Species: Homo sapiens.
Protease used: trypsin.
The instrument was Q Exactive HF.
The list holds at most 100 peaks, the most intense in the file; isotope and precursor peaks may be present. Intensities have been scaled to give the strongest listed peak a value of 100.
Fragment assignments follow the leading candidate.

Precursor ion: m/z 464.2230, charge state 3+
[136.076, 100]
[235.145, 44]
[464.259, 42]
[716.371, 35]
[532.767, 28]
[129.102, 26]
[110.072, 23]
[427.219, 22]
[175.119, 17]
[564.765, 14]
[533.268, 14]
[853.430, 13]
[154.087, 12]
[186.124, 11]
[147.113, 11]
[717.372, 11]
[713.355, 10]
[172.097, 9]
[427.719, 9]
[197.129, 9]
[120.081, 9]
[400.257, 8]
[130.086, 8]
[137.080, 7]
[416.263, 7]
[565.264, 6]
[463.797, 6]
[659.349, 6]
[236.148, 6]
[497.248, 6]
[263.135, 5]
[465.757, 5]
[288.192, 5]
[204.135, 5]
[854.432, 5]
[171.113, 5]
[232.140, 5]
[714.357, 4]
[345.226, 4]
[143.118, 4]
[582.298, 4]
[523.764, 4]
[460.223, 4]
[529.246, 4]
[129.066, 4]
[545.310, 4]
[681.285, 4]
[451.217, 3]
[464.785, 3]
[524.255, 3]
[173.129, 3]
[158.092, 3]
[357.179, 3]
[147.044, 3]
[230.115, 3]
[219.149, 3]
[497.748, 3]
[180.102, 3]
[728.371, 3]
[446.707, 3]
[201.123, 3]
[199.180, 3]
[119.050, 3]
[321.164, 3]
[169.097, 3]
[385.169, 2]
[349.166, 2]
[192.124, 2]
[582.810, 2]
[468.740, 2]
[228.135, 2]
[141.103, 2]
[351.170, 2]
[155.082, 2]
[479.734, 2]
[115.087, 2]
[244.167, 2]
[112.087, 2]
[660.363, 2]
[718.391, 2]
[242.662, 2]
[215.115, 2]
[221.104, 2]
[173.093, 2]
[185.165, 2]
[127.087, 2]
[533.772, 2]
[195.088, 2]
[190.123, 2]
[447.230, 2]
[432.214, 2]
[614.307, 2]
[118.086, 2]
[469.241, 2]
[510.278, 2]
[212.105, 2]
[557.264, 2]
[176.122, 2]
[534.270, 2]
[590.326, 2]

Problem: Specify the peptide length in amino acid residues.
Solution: Residue count: 13.

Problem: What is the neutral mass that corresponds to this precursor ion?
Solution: It is 1389.647 Da, since (m/z − 1.00728) × 3 gives that value.

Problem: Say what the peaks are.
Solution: y1 +R (175.119), y2 +G (232.140), y3 +L (345.226), y4 +A (416.263), y5 +E (545.310), y6 +N (659.349), y7 +G (716.371), y8 +H (853.430), y8(2+) (427.219), y10(2+) +GM[Oxidation] (529.246), y11(2+) +A (564.765), y1-17 (158.092), y2-17 (215.115), y10-64(2+) (497.248), y11-64(2+) (532.767), a2 (235.145), int. AG (129.066), int. VA-28 (143.118), int. VA (171.113), int. HG (195.088), int. VAG (228.135), imm. H (110.072), imm. R-17 (112.087), imm. Y (136.076), imm. Y iso1 (137.080), y1 iso1 (176.122), a2 iso1 (236.148), y8(2+) iso1 (427.719), y10-64(2+) iso1 (497.748), y11-64(2+) iso1 (533.268), y11-64(2+) iso2 (533.772), y11-64(2+) iso3 (534.270), y11(2+) iso1 (565.264), y7 iso1 (717.372), y8 iso1 (854.432)

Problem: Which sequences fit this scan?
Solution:
1) YVAGM[Oxidation]HGNEALGR | 0.99

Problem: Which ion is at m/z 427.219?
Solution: That's y8(2+) at m/z 427.219, in other words the last 8 residues (HGNEALGR), charge 2+.

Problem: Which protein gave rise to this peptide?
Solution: Probable carboxypeptidase X1 (CPXM1, Q96SM3), residues 355 to 367.

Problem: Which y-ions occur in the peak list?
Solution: y1, y2, y3, y4, y5, y6, y7, y8, y10 and y11.